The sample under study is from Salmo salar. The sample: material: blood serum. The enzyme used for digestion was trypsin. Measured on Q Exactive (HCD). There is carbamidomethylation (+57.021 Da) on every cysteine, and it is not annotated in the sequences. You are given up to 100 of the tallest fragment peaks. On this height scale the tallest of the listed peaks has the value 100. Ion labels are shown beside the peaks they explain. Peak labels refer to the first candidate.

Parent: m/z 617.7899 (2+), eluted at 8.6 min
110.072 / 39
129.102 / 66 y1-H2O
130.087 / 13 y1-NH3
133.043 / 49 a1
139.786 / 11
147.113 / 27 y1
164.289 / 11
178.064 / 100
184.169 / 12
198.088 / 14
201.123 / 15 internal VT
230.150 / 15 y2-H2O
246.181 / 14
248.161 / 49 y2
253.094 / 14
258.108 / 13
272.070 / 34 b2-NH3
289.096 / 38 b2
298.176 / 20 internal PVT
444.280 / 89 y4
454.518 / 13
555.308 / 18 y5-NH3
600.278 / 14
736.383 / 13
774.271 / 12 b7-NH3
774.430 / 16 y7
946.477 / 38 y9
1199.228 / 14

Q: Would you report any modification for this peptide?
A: No modifications to list.

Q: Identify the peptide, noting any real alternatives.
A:
  CQDGTTQPVTK (almost certain, 99%)